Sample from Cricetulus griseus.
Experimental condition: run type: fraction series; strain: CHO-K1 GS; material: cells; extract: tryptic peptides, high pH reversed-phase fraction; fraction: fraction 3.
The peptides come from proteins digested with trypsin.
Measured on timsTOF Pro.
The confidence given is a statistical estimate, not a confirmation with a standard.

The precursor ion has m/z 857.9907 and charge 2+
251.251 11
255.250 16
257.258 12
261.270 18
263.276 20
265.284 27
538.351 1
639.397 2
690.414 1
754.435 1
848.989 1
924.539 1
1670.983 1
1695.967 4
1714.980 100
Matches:
1. (+304.21)-GTVQTGLDTSK(+304.21) (0.90)
Formula: C61[13C]14H129N15[15N]4O25
Precursor error: -5.2 ppm
Bond coverage: 5 of 10
Neutral mass: 1713.967 Da
Order not shown by the fragments: G1-Q4, G6-L7, S10-K11
Assignments:
  538.351 y2
  639.397 y3
  690.414 b4
  754.435 y4
  848.989 prec-H2O(2+)
  924.539 y6